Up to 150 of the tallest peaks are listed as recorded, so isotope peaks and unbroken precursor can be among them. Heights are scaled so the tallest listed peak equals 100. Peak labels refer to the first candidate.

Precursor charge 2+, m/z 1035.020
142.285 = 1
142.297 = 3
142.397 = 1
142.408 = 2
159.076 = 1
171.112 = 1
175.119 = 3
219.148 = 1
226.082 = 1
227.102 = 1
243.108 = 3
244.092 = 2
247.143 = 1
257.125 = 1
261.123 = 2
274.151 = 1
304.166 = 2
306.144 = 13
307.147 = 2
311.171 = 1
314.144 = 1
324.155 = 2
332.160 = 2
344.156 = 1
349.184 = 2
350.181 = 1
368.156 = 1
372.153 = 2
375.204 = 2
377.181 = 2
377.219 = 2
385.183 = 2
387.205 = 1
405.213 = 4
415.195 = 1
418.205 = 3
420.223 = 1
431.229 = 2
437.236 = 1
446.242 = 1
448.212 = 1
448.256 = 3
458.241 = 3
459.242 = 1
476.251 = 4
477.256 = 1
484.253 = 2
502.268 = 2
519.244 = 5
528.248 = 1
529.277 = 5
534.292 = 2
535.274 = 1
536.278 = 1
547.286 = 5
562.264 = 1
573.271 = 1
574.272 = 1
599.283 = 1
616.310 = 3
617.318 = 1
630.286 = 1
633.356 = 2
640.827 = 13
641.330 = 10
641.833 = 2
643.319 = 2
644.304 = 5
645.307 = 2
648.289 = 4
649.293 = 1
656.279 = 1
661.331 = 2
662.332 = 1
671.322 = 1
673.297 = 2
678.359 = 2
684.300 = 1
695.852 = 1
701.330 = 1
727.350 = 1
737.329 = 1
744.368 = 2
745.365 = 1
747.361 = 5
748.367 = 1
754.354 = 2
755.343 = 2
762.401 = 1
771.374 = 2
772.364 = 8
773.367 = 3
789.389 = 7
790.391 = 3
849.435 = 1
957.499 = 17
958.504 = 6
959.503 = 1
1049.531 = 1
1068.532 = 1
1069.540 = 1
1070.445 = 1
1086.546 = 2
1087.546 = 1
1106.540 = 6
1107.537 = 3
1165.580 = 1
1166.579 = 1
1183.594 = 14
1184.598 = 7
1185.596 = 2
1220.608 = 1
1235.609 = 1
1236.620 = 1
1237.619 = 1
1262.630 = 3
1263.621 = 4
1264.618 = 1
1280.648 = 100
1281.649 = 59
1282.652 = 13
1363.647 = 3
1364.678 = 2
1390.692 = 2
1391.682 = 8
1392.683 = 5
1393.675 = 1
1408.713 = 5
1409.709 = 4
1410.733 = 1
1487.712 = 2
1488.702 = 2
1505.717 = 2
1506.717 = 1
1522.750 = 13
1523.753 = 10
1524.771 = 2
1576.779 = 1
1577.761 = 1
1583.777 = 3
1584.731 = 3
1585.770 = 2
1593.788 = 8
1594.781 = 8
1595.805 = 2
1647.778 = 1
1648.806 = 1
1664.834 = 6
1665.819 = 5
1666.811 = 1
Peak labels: 175.119 y_1 +R, 418.205 y_4 +GAD, 648.289 y_6 +ET, 747.361 y_7 +V, 957.499 y_9 +PI, 1086.546 y_10 +E, 1183.594 y_11 +P, 1280.648 y_12 +P, 640.827 y_12++, 1408.713 y_13 +Q, 1522.750 y_14 +N, 1593.788 y_15 +A, 1664.834 y_16 +A, 159.076 b_2 +TG, 306.144 b_3 +F, 405.213 b_4 +V, 476.251 b_5 +A, 547.286 b_6 +A, 661.331 b_7 +N, 789.389 b_8 +Q, 344.156 y_3-NH3, 630.286 y_6-H2O, 1068.532 y_10-H2O, 1165.580 y_11-H2O, 1262.630 y_12-H2O, 1263.621 y_12-NH3, 1390.692 y_13-H2O, 1391.682 y_13-NH3, 695.852 y_13-H2O++, 1505.717 y_14-NH3, 387.205 b_4-H2O, 458.241 b_5-H2O, 529.277 b_6-H2O, 643.319 b_7-H2O, 644.304 b_7-NH3, 771.374 b_8-H2O, 772.364 b_8-NH3, 377.219 a_4, 448.256 a_5, 171.112 int VA, 219.148 int FV-CO, 227.102 int PE, 243.108 int NQ, 244.092 int GAD, 247.143 int FV, 257.125 int AAN, 304.166 int GFV, 314.144 int ANQ, 324.155 int PPE, 375.204 int GFVA, 385.183 int AANQ, 437.236 int PEPI, 534.292 int PPEPI, 633.356 int PPEPIV, 307.147 b_3 13C, 459.242 b_5-H2O 13C, 477.256 b_5 13C, 641.330 y_12++ 13C, 641.833 y_12++ 13C2, 645.307 b_7-NH3 13C, 649.293 y_6 13C, 662.332 b_7 13C, 748.367 y_7 13C, 773.367 b_8-NH3 13C, 790.391 b_8 13C, 958.504 y_9 13C, 959.503 y_9 13C2, 1069.540 y_10-H2O 13C, 1087.546 y_10 13C, 1166.579 y_11-H2O 13C, 1184.598 y_11 13C, 1185.596 y_11 13C2, 1264.618 y_12-NH3 13C, 1281.649 y_12 13C, 1282.652 y_12 13C2, 1392.683 y_13-NH3 13C, 1393.675 y_13-NH3 13C2, 1409.709 y_13 13C, 1506.717 y_14-NH3 13C, 1523.753 y_14 13C, 1594.781 y_15 13C
Putative peptide: TGFVAANQPPEPIVETGADR
Probability correct: 99%
Lower-ranked matches: none found
Monoisotopic mass: 2068.0225 Da
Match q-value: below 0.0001
From protein: Translation initiation factor IF-2 (infB, Q6MMS6)
Location: 292-311
Taxon: Bdellovibrio bacteriovorus
Observed mass: 2068.025 Da

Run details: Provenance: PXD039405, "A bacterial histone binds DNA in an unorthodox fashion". The sample: organism: Bdellovibrio bacteriovorus; material: cells; extract: whole cell extract; method: Q Exactive, HCD, 120 min gradient. Digestion protease: trypsin. The method of fragmentation was HCD.